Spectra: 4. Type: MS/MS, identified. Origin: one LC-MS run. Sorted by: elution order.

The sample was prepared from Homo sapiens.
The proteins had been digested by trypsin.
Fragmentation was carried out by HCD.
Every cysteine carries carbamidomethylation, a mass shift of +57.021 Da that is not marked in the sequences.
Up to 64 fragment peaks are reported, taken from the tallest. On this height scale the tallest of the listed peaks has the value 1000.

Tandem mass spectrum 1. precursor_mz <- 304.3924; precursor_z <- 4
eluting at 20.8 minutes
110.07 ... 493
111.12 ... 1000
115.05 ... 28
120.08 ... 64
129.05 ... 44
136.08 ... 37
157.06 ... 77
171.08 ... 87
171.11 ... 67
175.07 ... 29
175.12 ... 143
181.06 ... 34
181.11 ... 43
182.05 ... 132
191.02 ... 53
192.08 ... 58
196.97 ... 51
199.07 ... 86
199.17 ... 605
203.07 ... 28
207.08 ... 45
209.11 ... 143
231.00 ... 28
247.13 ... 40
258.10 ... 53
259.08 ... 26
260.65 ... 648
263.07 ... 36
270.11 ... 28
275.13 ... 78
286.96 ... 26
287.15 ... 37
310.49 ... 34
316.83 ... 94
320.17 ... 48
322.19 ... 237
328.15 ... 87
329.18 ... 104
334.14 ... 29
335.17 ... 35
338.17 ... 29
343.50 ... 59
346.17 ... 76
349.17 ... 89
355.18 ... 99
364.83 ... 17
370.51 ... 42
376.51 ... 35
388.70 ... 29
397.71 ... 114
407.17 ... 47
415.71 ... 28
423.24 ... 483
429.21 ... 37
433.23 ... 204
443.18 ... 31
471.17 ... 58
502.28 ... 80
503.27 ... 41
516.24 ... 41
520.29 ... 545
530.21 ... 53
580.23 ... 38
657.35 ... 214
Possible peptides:
* SDM[+15.9949]AHHPTFR - confident
Peaks accounted for:
immonium H: 110.07
immonium F: 120.08
a2: 175.07
y1: 175.12
int(AH-CO): 181.11
b2: 203.07
int(AH): 209.11
int(HH-CO): 247.13
y4^2+: 260.65
int(DM[+15.9949]): 263.07
int(HH): 275.13
y5-H2O^2+: 320.17
y2: 322.19
y5^2+: 329.18
y8^3+: 338.17
int(AHH): 346.17
y9^3+: 376.51
y6-H2O^2+: 388.70
y6^2+: 397.71
y3: 423.24
y7^2+: 433.23
int(DM[+15.9949]AH): 471.17
y4-H2O: 502.28
y4: 520.29
y5: 657.35

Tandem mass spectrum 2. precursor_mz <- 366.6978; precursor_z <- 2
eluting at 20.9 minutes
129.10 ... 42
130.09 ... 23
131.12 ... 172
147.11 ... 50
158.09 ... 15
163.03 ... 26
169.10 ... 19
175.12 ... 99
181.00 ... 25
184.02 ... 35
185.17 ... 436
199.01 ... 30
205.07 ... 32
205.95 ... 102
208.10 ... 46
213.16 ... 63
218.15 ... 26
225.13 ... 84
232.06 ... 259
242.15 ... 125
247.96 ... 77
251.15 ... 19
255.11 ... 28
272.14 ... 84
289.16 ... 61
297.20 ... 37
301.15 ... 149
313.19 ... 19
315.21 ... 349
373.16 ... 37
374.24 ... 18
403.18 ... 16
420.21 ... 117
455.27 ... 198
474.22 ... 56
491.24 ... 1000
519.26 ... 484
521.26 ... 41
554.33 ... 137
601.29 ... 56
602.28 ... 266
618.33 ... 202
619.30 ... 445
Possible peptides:
* IQAMNR - confident
Peaks accounted for:
y1-NH3: 158.09
y1: 175.12
b2-NH3: 225.13
b2: 242.15
y2-NH3: 272.14
y2: 289.16
b3: 313.19
y3-NH3: 403.18
y3: 420.21
y4-NH3: 474.22
y4: 491.24
y5-NH3: 602.28
y5: 619.30

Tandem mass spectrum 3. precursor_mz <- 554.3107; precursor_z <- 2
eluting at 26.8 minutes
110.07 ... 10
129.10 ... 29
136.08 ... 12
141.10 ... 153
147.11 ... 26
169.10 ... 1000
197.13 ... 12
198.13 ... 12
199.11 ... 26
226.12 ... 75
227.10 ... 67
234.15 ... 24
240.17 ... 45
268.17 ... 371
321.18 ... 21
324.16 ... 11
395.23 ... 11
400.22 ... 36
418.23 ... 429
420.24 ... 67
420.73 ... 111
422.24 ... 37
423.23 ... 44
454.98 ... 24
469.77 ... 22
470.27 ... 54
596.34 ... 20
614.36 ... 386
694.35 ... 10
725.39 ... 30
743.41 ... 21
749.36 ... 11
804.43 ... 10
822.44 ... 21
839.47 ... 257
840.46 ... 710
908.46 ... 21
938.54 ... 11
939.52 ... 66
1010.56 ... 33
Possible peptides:
* PAVPQ[+0.9840]PVPSSK - confident
Peaks accounted for:
y1-H2O: 129.10
a2: 141.10
y1: 147.11
b2: 169.10
int(VP): 197.13
int(PQ[+0.9840]-CO): 199.11
int(PQ[+0.9840]): 227.10
y2: 234.15
a3: 240.17
b3: 268.17
y3: 321.18
int(PQ[+0.9840]P): 324.16
y4-H2O: 400.22
y4: 418.23
y8^2+: 420.73
int(VPQ[+0.9840]P): 423.23
y9^2+: 470.27
y6-H2O: 596.34
y6: 614.36
y7-H2O: 725.39
y7: 743.41
y8-H2O: 822.44
y8: 840.46
y9: 939.52
y10: 1010.56

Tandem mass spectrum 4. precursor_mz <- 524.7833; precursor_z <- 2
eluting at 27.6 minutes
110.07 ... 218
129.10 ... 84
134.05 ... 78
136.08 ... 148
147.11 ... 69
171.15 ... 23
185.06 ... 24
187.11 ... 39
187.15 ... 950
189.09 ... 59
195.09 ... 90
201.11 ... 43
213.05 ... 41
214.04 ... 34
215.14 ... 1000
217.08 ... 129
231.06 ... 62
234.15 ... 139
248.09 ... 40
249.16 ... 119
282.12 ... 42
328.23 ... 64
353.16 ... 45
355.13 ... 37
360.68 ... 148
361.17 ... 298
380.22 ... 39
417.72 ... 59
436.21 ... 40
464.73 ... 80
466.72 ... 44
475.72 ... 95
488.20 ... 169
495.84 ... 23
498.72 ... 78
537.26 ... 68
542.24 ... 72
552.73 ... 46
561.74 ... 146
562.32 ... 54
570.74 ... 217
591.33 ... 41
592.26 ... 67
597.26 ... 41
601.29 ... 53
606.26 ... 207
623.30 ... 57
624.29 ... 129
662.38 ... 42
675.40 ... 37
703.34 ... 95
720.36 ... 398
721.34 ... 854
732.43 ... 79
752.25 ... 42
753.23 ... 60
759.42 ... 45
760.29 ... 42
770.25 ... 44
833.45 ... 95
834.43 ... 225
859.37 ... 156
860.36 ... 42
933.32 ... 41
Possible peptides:
* TLLPSTSN[+0.9840]SK - confident
Peaks accounted for:
y1-H2O: 129.10
y1: 147.11
a2: 187.15
int(ST): 189.09
b2: 215.14
y2: 234.15
b3: 328.23
y7^2+: 361.17
y8^2+: 417.72
y4: 436.21
int(PSTSN[+0.9840]): 488.20
y5: 537.26
y6: 624.29
y7-H2O: 703.34
y7: 721.34
y8: 834.43